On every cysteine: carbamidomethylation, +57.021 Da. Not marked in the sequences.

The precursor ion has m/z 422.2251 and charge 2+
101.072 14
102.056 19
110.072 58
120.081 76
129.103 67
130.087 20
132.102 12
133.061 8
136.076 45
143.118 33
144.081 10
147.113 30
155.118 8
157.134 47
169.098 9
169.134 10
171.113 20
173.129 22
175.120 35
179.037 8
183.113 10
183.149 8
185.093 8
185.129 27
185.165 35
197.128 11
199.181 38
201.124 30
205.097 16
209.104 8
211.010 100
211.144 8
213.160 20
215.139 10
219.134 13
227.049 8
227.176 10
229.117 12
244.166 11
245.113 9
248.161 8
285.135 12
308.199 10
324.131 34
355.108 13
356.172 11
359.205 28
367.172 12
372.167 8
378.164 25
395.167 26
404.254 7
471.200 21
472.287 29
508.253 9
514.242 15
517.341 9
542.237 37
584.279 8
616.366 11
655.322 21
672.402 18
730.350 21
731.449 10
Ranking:
- IADAHFIG | likely
Assignments:
immonium F: 120.081
immonium H: 110.072
a2+: 157.134
b2+: 185.129
y7+: 730.350
b6+: 655.322
y2-H2O+: 171.113
b5+: 508.253

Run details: The peptides come from proteins digested with trypsin. The spectra come from Q Exactive, and fragmentation was by HCD.